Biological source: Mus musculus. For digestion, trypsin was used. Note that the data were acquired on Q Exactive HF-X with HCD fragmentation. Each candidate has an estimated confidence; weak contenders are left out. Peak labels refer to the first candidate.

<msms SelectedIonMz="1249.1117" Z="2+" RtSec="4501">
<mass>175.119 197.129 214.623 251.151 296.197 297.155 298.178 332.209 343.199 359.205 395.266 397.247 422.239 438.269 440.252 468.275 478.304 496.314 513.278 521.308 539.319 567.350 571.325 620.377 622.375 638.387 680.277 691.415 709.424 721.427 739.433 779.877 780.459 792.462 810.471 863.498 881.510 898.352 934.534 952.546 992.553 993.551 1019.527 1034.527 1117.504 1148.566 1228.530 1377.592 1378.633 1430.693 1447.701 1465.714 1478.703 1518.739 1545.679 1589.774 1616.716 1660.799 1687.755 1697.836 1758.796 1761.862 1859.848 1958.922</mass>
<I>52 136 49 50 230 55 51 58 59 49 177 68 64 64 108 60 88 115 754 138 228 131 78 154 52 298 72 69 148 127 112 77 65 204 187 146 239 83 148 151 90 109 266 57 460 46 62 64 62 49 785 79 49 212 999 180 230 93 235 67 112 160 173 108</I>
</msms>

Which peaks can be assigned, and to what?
{"175.119": "y1", "197.129": "internal-PV", "296.197": "internal-PVV", "298.178": "internal-TPV", "343.199": "internal-VTAA", "359.205": "y3", "395.266": "internal-PVVV", "397.247": "internal-TPVV", "422.239": "b5-H2O", "440.252": "b5", "496.314": "internal-PVVVT", "513.278": "y5", "521.308": "b6-H2O", "539.319": "b6", "567.350": "internal-PVVVTA", "620.377": "b7-H2O", "638.387": "b7", "680.277": "y6", "721.427": "b8-H2O", "739.433": "b8", "792.462": "b9-H2O", "810.471": "b9", "863.498": "b10-H2O", "881.510": "b10", "934.534": "b11-H2O", "952.546": "b11", "1019.527": "y11-H3PO4", "1117.504": "y11", "1148.566": "y12-H3PO4", "1228.530": "y12-H2O", "1377.592": "y13", "1447.701": "y15-H3PO4", "1518.739": "y16-H3PO4", "1545.679": "y15", "1589.774": "y17-H3PO4", "1616.716": "y16", "1660.799": "y18-H3PO4", "1687.755": "y17", "1758.796": "y18", "1761.862": "y19-H3PO4", "1859.848": "y19", "1958.922": "y20"}

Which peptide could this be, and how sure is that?
AATPVVVTAAAPAMEPGPSVS(+79.97)PGPSR
Assignment confidence: secure, 98%
Runners-up: -

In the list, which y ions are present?
y1, y3, y5, y6, y11, y13, y15, y16, y17, y18, y19 and y20.

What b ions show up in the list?
b5, b6, b7, b8, b9, b10 and b11.